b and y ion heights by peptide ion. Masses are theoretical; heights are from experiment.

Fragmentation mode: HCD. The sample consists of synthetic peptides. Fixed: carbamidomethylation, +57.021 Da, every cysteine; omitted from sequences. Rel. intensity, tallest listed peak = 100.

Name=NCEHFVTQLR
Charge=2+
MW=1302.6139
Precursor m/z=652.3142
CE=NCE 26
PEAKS
175.12 ... 24 (y1)
275.08 ... 40 (b2)
404.12 ... 23 (b3)
416.26 ... 15 (y3)
450.76 ... 40 (y7++)
515.28 ... 17 (y8++)
517.31 ... 37 (y4)
541.18 ... 40 (b4)
595.29 ... 67 (y9++)
616.38 ... 60 (y5)
688.25 ... 32 (b5)
763.45 ... 100 (y6)
787.32 ... 22 (b6)
900.51 ... 73 (y7)
1016.43 ... 7 (b8)
1029.55 ... 48 (y8)
1129.51 ... 8 (b9)

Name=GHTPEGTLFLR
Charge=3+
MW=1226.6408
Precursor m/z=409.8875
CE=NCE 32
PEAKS
175.12 ... 60 (y1)
195.09 ... 26 (b2)
288.20 ... 32 (y2)
296.14 ... 30 (b3)
418.24 ... 6 (y7++)
435.27 ... 100 (y3)
548.36 ... 34 (y4)
649.40 ... 4 (y5)
680.30 ... 5 (b7)
706.42 ... 5 (y6)

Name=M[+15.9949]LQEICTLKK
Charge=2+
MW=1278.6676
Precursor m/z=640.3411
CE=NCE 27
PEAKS
147.11 ... 25 (y1)
261.13 ... 45 (b2)
275.21 ... 24 (y2)
325.19 ... 11 (y5++)
388.29 ... 8 (y3)
389.19 ... 43 (b3)
446.25 ... 1 (y7++)
489.34 ... 15 (y4)
510.28 ... 22 (y8++)
518.23 ... 25 (b4)
566.82 ... 10 (y9++)
649.37 ... 50 (y5)
762.45 ... 44 (y6)
791.34 ... 4 (b6)
891.50 ... 74 (y7)
1005.47 ... 8 (b8)
1019.56 ... 100 (y8)
1132.64 ... 11 (y9)

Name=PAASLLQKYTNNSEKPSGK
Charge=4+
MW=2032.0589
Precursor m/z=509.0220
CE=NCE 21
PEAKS
169.10 ... 14 (b2)
240.13 ... 7 (b3)
388.22 ... 13 (y4)
440.25 ... 10 (b5)
451.57 ... 8 (y12+++)
480.74 ... 34 (y9++)
494.25 ... 11 (y13+++)
516.31 ... 9 (y5)
553.33 ... 13 (b6)
594.32 ... 11 (b11++)
598.65 ... 16 (y16+++)
612.80 ... 27 (y11++)
622.33 ... 100 (y17+++)
645.36 ... 7 (y6)
646.01 ... 66 (y18+++)
651.35 ... 9 (b12++)
676.84 ... 14 (y12++)
740.87 ... 9 (y13++)
759.38 ... 7 (b14++)